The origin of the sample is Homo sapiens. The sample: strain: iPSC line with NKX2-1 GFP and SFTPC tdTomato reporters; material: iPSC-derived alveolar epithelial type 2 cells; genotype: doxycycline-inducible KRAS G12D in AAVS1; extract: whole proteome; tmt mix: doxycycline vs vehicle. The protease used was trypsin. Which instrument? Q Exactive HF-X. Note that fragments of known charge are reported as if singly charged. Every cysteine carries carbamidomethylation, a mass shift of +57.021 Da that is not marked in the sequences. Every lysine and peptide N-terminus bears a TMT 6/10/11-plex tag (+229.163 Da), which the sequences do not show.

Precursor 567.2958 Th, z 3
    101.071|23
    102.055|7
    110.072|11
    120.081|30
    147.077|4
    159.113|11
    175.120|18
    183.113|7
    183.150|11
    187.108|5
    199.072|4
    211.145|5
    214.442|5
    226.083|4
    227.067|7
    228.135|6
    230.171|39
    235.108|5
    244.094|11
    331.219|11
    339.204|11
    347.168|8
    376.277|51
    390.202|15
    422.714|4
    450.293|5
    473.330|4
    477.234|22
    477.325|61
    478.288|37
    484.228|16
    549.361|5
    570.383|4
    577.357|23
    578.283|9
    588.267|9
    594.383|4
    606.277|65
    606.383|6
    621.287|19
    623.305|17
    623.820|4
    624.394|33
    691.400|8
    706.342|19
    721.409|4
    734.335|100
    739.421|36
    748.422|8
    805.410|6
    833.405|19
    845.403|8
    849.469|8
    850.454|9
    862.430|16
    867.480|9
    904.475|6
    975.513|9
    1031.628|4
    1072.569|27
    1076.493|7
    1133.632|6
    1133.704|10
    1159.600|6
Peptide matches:
1) CSEQVQDFTK: 0.99
Molecular formula: C67[13C]8H120N16[15N]2O24S | Theoretical neutral mass: 1698.8653 Da | Share of listed intensity explained: 62% | Bonds covered: 9 of 9 | Protein's organism: Homo sapiens | Residues whose order the peaks leave open: none
Peaks accounted for: 734.335 [b4]; 606.277 [b3]; 477.325 [y2]; 376.277 [y1]; 230.171 [cleaved tag]; 739.421 [y4]; 624.394 [y3]; 120.081 [immonium F]; 101.071 [immonium Q]; 477.234 [b2]; 706.342 [a4]; 833.405 [b5]; 390.202 [b1]; 244.094 [int QD]; 578.283 [a3]; 588.267 [b3-H2O]; 850.454 [y5-NH3]; 867.480 [y5]; 849.469 [y5-H2O]; 102.055 [immonium E]; 1076.493 [b7]; 228.135 [int QV]; 805.410 [a5]; 606.383 [y3-H2O]; 721.409 [y4-H2O]